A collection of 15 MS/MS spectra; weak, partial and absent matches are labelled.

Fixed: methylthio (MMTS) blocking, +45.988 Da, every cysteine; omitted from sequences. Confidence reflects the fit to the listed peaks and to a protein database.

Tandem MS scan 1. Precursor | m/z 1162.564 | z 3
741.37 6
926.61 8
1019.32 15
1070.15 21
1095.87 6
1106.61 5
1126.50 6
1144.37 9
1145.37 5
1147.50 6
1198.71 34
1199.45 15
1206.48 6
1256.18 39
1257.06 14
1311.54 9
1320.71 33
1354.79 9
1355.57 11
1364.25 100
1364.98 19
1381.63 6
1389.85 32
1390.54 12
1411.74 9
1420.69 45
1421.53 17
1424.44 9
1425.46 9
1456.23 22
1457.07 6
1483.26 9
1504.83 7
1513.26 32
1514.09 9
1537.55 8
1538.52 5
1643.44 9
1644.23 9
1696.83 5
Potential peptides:
* AQ[Deamidated]FLNALSEDGSINEASMSEEILSQSYGPLKR - 40%
* AQFLNALSEDGSINEASMSEEILSQSYGPLKR picked at isotope +1 - 40%
* AQFLN[Deamidated]ALSEDGSINEASMSEEILSQSYGPLKR - 5%
* something else - 15%
Assigned peaks, taking the likeliest candidate: 1364.25 y25++; 1420.69 y26++; 1256.18 y23++; 1198.71 y22++; 1320.71 y24++; 1513.26 y28++; 1456.23 y27++; 1070.15 y19++; 1390.54 y12; 1411.74 y26-H2O++; 1311.54 y24-H2O++; 1643.44 y30++; 1126.50 y20++; 1095.87 y30+++; 1147.50 b11; 741.37 b7-H2O; 1206.48 a12

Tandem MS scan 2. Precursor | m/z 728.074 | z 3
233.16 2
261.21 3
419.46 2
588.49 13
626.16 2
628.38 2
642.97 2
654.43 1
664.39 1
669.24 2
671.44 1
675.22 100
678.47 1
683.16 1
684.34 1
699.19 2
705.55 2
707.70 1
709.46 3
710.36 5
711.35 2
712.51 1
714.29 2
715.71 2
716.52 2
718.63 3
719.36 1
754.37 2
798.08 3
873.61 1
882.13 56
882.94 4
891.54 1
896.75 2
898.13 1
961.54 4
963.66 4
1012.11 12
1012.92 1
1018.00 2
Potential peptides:
* SAPYPASGAKPNGPIFLLPVGK picked at isotope +1 - 90%
Intensity explained: 75%
Cleavages seen: 5 of 21
Assigned peaks: 675.22 y20+++; 882.13 y18++; 588.49 y18+++; 1012.11 y20++; 963.66 y19++; 798.08 y16++; 754.37 y15++

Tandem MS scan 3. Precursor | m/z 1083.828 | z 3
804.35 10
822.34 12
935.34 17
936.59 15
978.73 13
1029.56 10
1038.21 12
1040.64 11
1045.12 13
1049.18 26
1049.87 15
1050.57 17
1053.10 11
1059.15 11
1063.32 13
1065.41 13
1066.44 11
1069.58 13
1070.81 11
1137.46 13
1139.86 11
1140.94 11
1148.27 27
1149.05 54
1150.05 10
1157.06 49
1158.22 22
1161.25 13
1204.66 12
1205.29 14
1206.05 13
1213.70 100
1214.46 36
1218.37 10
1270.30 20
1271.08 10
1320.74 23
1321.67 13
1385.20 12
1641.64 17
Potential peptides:
* SDEFETLIQSPELVTIHFYADWSDQCK picked at isotope +2 - 90%
Intensity explained: 40%
Cleavages seen: 9 of 26
Assigned peaks: 1213.70 y20++; 1157.06 y19++; 1320.74 y22++; 1270.30 y21++; 935.34 b8; 1049.87 y17++; 936.59 y15++; 1063.32 b9; 1161.25 y9 or b20++; 822.34 b7; 1385.20 y23++; 1218.37 b21++

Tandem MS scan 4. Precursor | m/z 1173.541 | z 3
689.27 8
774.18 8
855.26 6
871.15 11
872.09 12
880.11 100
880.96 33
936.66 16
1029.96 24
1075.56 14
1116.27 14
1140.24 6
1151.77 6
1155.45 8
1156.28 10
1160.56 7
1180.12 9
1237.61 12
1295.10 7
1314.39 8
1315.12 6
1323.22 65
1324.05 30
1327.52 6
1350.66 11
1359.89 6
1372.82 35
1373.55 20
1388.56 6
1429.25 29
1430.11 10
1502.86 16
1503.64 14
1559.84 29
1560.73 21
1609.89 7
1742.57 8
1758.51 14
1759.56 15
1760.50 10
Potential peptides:
* ANNVNFIVGDDGQDGEIPN[Deamidated]GINTISEEDERER picked at isotope +1 - 85%
* something else - 15%
Intensity explained: 63%
Cleavages seen: 15 of 31
Assigned peaks: 880.11 b17++ or y15++; 1323.22 y24++; 1372.82 y25++; 1559.84 y28++; 1429.25 y26++; 1029.96 y18++; 1502.86 y27++; 936.66 y16++; 1758.51 b17; 872.09 b8; 1237.61 y22++; 1180.12 y21++; 1742.57 y15-NH3; 774.18 y13++; 689.27 y11++; 1314.39 y24-H2O++; 1609.89 y29++; 1295.10 y23++; 1327.52 b13-NH3; 1151.77 y20++; 855.26 b8-NH3

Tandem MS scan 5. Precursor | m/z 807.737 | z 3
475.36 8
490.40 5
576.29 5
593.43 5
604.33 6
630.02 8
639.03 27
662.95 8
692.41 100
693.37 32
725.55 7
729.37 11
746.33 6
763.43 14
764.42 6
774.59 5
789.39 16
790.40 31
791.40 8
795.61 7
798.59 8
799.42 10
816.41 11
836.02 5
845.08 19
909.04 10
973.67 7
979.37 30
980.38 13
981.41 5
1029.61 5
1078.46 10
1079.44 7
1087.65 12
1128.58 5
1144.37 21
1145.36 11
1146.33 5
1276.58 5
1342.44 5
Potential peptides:
* VFDLEKPEADPTVYSGHTSSIK picked at isotope +1 - 90%
Intensity explained: 73%
Cleavages seen: 12 of 21
Assigned peaks: 692.41 b19+++; 979.37 y9; 639.03 y12++; 1144.37 b10; 845.08 y16++; 980.38 y9 isotope; 1087.65 y20++; 816.41 y8; 1145.36 b10 isotope; 729.37 y7; 909.04 y17++; 1078.46 y10; 799.42 y8-NH3; 662.95 b12-H2O++ or b18+++; 630.02 y12-H2O++; 475.36 b4; 973.67 y18++; 1079.44 y10 isotope; 725.55 y20+++; 604.33 b5; 1276.58 y12; 576.29 a5; 1029.61 b9; 774.59 y21+++; 490.40 y9++; 836.02 y16-H2O++; 1342.44 b12; 1128.58 b21-H2O++

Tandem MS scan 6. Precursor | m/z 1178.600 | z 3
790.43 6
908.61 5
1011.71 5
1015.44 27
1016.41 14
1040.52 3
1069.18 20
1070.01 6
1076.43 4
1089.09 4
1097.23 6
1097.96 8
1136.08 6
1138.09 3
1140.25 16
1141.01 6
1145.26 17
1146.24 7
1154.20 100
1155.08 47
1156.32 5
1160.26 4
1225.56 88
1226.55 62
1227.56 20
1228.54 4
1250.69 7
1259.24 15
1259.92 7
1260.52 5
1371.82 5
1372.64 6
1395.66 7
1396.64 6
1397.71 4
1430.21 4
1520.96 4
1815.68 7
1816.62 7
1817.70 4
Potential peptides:
* INYTPFEEGKHNIDVTYDGIPLPGAPFNVSVK picked at isotope +2 - 85%
* something else - 15%
Intensity explained: 68%
Cleavages seen: 7 of 31
Assigned peaks: 1154.20 b20++; 1225.56 y12; 1226.55 y12 isotope; 1015.44 y10; 1069.18 b18++; 1145.26 b20-H2O++; 1140.25 y31+++; 1259.24 b22++; 1016.41 y10 isotope; 1395.66 y14; 790.43 y7; 1396.64 y14 isotope; 1371.82 b25++; 1011.71 b17++; 1260.52 y24-H2O++; 1520.96 y28++

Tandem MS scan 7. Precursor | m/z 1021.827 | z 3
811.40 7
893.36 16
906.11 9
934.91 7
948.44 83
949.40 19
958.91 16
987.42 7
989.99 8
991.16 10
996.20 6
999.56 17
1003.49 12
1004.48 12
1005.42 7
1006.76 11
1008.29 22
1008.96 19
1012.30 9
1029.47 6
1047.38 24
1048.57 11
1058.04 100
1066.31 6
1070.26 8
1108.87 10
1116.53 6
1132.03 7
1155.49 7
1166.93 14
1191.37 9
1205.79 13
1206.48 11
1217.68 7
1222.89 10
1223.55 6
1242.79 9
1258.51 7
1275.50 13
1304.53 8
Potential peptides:
* FAQSIQSGSVWINCYDAVVPQAPFGGFK picked at isotope +1 - 90%
Intensity explained: 57%
Cleavages seen: 9 of 27
Assigned peaks: 1058.04 b19++; 948.44 y9; 1047.38 y10; 1008.29 b18++; 949.40 y9 isotope; 958.91 b17++; 1205.79 b22++; 1048.57 y10 isotope; 1191.37 b11; 906.11 b9; 1304.53 b12; 1217.68 y12; 987.42 b10-H2O; 1258.51 y23++

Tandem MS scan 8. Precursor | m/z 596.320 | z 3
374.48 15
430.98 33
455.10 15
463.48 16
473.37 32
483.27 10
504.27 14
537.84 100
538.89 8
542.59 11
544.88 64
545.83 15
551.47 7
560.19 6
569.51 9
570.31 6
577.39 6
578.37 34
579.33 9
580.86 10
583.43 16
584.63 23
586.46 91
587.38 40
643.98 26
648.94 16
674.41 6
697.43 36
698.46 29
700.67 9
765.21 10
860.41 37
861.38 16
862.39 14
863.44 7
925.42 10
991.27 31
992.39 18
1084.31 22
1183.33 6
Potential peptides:
* GVKGQVGAPMPGSVMEIK picked at isotope +2 - 90%
Intensity explained: 32%
Cleavages seen: 4 of 17
Assigned peaks: 544.88 y10++; 860.41 y8; 697.43 b8; 430.98 y8++; 991.27 y9; 992.39 y9 isotope; 861.38 y8 isotope; 463.48 b10++; 925.42 b10; 569.51 b6; 551.47 b6-H2O

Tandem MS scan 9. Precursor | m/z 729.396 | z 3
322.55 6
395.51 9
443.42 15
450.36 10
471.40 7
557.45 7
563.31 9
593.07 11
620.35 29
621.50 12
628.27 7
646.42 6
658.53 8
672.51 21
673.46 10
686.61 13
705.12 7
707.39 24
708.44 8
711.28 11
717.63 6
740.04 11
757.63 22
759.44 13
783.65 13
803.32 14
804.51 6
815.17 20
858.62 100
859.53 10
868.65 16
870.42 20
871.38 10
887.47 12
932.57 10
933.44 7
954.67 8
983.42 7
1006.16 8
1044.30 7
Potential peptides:
* CQLVSLLGALSALYSGIQFR picked at isotope +1 - 99%
Intensity explained: 42%
Cleavages seen: 10 of 19
Assigned peaks: 620.35 y5; 707.39 y6; 870.42 y7; 868.65 b17++; 803.32 b7; 783.65 b15++; 621.50 y5 isotope; 740.04 b14++; 450.36 y3; 871.38 y7 isotope; 932.57 b18++; 563.31 y4; 1006.16 b19++; 954.67 y18++; 658.53 b13++; 708.44 y6 isotope; 983.42 y8; 557.45 b11-H2O++; 804.51 b7 isotope

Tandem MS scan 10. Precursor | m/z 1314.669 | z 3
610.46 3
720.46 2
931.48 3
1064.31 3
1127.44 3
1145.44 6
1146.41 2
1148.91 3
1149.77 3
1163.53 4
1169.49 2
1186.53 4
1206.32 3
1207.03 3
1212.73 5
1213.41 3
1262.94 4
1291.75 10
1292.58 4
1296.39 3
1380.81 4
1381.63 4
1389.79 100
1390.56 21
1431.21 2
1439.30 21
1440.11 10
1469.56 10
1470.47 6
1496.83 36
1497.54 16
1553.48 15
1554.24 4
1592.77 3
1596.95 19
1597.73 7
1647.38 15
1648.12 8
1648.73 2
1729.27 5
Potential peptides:
* LLEEYTSLDVPVGLDLSSGEILKPADQGIYDNYSVK picked at isotope +1 - 90%
Intensity explained: 69%
Cleavages seen: 11 of 35
Assigned peaks: 1389.79 y26++; 1496.83 y28++; 1439.30 y27++; 1596.95 y30++; 1553.48 y29++; 1647.38 y31++; 1469.56 y13; 1291.75 y24++; 1145.44 b10-H2O; 1470.47 y13 isotope; 1380.81 y26-H2O++; 1186.53 y10; 1163.53 b10; 1148.91 y21++; 1207.03 y22++; 931.48 b8-H2O; 1146.41 b10-H2O isotope; 1169.49 y10-NH3

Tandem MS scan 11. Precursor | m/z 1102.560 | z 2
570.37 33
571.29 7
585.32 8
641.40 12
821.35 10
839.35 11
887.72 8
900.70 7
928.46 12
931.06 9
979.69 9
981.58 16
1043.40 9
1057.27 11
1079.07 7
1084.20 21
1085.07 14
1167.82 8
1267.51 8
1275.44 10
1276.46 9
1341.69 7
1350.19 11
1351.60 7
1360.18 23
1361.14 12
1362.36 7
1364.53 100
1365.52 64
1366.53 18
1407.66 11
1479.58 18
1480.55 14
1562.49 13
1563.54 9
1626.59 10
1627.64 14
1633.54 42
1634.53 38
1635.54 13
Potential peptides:
* GLATSFFDPSHDSSLAPNLVK picked at isotope +1 - 99%
Intensity explained: 69%
Cleavages seen: 11 of 20
Assigned peaks: 1364.53 y13; 1365.52 y13 isotope; 1633.54 b16; 1634.53 b16 isotope; 570.37 y5; 1479.58 y14; 981.58 y18++; 1480.55 y14 isotope; 1562.49 b15; 928.46 y9; 641.40 y6; 839.35 b8; 1626.59 y15; 821.35 b8-H2O; 1275.44 b12; 1043.40 y10; 1563.54 b15 isotope; 931.06 y17++; 1276.46 b12 isotope; 887.72 y16++; 1267.51 y12; 571.29 y5 isotope

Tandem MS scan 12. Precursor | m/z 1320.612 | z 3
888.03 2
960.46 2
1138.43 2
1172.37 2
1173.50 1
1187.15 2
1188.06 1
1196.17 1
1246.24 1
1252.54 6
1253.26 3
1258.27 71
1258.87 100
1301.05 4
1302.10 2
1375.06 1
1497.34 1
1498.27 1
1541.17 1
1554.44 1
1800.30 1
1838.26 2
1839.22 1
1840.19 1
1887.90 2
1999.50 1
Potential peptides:
* SVPPIQEESEDEEVDESGLDMKDIDLVMQQANVNR picked at isotope +1 - 55%
* something else - 45%
Assigned peaks: 1258.27 y33+++; 1301.05 y23-H2O++; 888.03 y15++; 1838.26 y32++

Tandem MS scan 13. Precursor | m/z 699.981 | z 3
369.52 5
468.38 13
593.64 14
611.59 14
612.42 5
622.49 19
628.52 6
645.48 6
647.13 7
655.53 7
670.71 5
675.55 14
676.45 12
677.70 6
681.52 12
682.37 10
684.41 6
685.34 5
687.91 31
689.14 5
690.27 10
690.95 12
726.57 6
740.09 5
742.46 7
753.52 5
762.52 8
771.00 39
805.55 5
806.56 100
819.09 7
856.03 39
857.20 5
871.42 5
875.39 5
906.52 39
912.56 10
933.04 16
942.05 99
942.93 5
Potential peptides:
* DVATVAFCDAQSTSEIHEK picked at isotope +1 - 90%
Intensity explained: 61%
Cleavages seen: 6 of 18
Assigned peaks: 806.56 y14++; 942.05 y17++; 771.00 y13++; 856.03 y15++; 906.52 y16++; 622.49 y17-H2O+++ or y11++; 933.04 y17-H2O++; 468.38 b5-H2O; 912.56 y8-H2O; 742.46 y6

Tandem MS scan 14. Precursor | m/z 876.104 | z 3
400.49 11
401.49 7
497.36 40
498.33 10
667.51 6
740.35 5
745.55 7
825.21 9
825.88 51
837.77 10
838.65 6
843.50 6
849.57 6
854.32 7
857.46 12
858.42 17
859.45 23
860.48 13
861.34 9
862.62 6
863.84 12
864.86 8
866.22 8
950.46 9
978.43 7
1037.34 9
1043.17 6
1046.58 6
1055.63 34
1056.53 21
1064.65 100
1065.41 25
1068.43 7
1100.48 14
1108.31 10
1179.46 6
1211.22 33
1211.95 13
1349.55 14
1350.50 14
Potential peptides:
* SFHPATVPLPMFQGNMSDGLPPVGK picked at isotope +2 - 70%
* SFHPATVPLPMFQGN[Deamidated]MSDGLPPVGK picked at isotope +1 - 15%
* something else - 15%
Either deamidation, or the instrument picked a heavier isotope.
Assigned peaks, taking the likeliest candidate: 1064.65 b20++; 497.36 y5; 1055.63 b20-H2O++; 1211.22 b23++; 400.49 y4; 837.77 b8 or y16++; 498.33 y5 isotope; 950.46 b9; 1043.17 y20++; 667.51 y7; 740.35 b7

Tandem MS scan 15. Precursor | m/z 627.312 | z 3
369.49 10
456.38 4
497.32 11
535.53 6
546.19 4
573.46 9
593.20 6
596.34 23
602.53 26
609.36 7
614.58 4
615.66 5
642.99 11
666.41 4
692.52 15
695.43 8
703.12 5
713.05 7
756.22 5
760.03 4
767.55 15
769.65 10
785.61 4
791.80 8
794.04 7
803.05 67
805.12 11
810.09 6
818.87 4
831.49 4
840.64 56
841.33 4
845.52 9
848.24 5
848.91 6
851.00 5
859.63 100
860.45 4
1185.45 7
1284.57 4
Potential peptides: no peptide assigned

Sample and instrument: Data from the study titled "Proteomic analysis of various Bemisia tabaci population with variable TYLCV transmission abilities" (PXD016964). Sample source (organism): Bemisia tabaci. Conditions of this sample: material: whole adult insects; medium: cotton seedlings. Protease for the digest: trypsin. Recorded on LTQ Orbitrap Velos. Low-resolution MS/MS; allow 0.5 m/z on fragment masses.